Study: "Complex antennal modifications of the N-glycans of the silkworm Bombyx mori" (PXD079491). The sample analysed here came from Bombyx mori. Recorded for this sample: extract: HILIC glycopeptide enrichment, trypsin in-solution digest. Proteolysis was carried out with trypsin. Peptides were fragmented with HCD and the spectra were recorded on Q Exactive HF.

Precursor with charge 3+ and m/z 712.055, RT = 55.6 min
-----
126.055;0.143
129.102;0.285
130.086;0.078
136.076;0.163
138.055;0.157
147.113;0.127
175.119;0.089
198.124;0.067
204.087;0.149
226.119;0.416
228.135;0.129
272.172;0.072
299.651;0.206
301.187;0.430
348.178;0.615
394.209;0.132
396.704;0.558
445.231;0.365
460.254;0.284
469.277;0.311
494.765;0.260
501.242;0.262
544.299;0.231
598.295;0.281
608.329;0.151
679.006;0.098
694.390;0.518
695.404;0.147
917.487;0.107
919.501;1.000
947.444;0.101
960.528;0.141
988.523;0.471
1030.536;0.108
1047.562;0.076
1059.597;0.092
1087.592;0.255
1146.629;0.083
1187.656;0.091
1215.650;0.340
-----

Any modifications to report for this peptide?
Nope.

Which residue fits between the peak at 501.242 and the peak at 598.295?
A gap of 97.053 fits proline (P), residue mass 97.053.

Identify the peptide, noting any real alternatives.
1. NRTEPPPPVVQPQPQPAPGK (secure, 99%)

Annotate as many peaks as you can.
{"919.501": "y9", "348.178": "b6 2+", "396.704": "b7 2+", "694.390": "y7", "988.523": "b9", "301.187": "y3", "226.119": "QP internal", "445.231": "b8 2+", "1215.650": "b11", "469.277": "y5", "129.102": "y1-H2O", "460.254": "y9 2+", "598.295": "b5", "501.242": "b4", "494.765": "b9 2+", "1087.592": "b10", "544.299": "b10 2+", "299.651": "b5 2+", "608.329": "b11 2+", "960.528": "a9", "394.209": "PQPA internal", "228.135": "VQ internal", "147.113": "y1", "1030.536": "y10-NH3", "917.487": "b17 2+", "1059.597": "a10", "1187.656": "a11", "1146.629": "y11", "130.086": "y1-NH3", "1047.562": "y10", "198.124": "QP-CO internal"}

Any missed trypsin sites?
No cut occurred after R2, so the count is 1.

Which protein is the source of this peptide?
ubiquitinyl hydrolase 1 (A0A8R2R0C4), residues 565 to 584; the same sequence is also encoded elsewhere (other genes: 3).